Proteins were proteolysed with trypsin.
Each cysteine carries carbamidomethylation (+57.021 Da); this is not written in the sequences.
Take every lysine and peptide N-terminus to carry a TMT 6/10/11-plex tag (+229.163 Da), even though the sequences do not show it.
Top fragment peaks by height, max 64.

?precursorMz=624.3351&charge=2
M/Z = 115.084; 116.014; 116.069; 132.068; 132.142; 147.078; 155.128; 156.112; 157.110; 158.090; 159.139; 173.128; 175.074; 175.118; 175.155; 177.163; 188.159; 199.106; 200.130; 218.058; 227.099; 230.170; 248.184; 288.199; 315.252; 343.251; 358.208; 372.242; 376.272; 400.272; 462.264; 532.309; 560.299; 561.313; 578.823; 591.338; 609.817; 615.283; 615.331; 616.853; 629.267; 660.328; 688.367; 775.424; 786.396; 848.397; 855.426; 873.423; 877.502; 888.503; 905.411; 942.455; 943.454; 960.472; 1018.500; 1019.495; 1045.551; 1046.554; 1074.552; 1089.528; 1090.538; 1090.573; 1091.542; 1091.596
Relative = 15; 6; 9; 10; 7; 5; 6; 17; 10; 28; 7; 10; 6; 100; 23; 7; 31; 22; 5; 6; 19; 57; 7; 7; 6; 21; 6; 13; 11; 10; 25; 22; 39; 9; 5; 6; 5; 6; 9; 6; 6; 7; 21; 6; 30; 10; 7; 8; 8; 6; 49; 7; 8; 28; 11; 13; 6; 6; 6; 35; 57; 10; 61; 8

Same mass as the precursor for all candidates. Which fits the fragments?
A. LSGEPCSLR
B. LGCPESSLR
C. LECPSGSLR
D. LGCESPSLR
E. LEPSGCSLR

Candidate B, LGCPESSLR. Compare the matched b and y ions: 6 for A, 12 for B, 6 for C, 10 for D and 6 for E.

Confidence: firm
Interpreted peaks:
  175.118 y1
  288.199 y2
  462.264 y4
  688.367 y6
  848.397 y7
  905.411 y8
  343.251 b1
  400.272 b2
  560.299 b3
  786.396 b5
  873.423 b6
  960.472 b7
  158.090 y1-NH3
  358.208 y3-NH3
  855.426 b6-H2O
  942.455 b7-H2O
  315.252 a1
  532.309 a3
  615.331 parent-H2O(2+)
  199.106 int(PE-CO)
  218.058 int(GC)
  227.099 int(PE)
  230.170 whole tag